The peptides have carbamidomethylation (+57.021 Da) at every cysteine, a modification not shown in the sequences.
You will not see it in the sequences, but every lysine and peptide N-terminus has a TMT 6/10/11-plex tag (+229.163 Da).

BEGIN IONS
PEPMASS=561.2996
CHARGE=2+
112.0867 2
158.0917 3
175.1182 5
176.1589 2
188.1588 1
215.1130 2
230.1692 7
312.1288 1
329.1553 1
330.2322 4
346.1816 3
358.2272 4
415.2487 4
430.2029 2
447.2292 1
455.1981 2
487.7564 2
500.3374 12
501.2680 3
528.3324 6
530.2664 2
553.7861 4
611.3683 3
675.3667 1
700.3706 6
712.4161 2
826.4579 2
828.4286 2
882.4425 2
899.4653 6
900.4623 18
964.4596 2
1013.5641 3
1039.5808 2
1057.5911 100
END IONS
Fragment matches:
| m/z | ion |
|---|---|
| 175.1182 | y1 |
| 346.1816 | y3 |
| 447.2292 | y4 |
| 358.2272 | b1 |
| 415.2487 | b2 |
| 528.3324 | b3 |
| 675.3667 | b4 |
| 158.0917 | y1-17 |
| 215.1130 | y2-17 |
| 329.1553 | y3-17 |
| 430.2029 | y4-17 |
| 530.2664 | y5-64 |
| 700.3706 | y7-64 |
| 611.3683 | b4-64 |
| 712.4161 | b5-64 |
| 826.4579 | b6-64 |
| 330.2322 | a1 |
| 500.3374 | a3 |
| 112.0867 | R-17 immonium |
| 230.1692 | cleaved tag |
Top candidate: QGIM[Oxidation]TNGR (99%)
Mods: oxidation on M4; Formula: C42[13C]4H81N14[15N]O15S; Calculated monoisotopic mass: 1120.5862 Da; Precursor error: -1.4 ppm; Matched intensity: 32%; Bonds covered: 6 of 7; Source protein: 40S ribosomal protein S6 (NEMVEDRAFT_v1g245093, A7SGC3); Residues: 65-72; Organism: Nematostella vectensis

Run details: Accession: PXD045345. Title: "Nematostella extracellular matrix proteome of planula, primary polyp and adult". Sample source (organism): Nematostella vectensis. Sample conditions: material: decellularized mesoglea (extracellular matrix). Enzyme: trypsin. Instrument | Q Exactive.